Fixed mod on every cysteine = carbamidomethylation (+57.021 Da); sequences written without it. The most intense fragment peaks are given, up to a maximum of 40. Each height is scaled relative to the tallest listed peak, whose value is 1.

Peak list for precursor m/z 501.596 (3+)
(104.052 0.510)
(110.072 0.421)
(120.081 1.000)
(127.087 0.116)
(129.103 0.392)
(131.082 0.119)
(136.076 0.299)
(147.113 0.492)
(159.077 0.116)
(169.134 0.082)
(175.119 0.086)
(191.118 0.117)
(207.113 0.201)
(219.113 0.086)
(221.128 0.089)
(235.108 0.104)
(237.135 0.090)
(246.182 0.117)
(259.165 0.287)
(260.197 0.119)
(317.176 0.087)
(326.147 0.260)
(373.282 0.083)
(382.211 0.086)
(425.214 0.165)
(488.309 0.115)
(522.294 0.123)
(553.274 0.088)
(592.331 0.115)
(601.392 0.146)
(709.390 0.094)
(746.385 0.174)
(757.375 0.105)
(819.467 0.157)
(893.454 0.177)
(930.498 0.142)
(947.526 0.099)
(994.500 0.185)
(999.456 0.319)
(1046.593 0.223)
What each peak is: imm(M) = 104.052, imm(H) = 110.072, y1-H2O+ = 129.103, y1+ = 147.113, y2+ = 260.197, internal-STH = 326.147, y3+ = 373.282, internal-STHV = 425.214, y4+ = 488.309, y10++ = 592.331, y5+ = 601.392, y7+ = 819.467, y8-NH3+ = 930.498, y8+ = 947.526, y9+ = 1046.593
Sequence: MSTHVQSMLDLIK
Chance of being right: 99%
PTMs: none
Elemental formula: C64H111N17O20S2
Monoisotopic mass: 1501.7633 Da
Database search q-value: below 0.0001
Order not shown by the fragments: M1-T3, S7-M8
Probably mixed in: ASFAMTFSHFEVK/3 at m/z 501.24, with b2+ = 159.077, y2+ = 246.182, y4+ = 522.294, y6+ = 746.385, y7+ = 893.454, y8+ = 994.500

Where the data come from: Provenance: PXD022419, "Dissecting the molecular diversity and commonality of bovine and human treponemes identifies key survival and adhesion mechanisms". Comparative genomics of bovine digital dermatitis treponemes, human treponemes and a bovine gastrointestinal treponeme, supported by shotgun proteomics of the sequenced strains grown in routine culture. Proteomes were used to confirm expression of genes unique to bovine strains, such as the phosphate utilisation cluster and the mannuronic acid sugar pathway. Recorded for this sample: organism: Treponema phagedenis; material: cell pellet. The sample was digested using trypsin. Recorded on Q Exactive.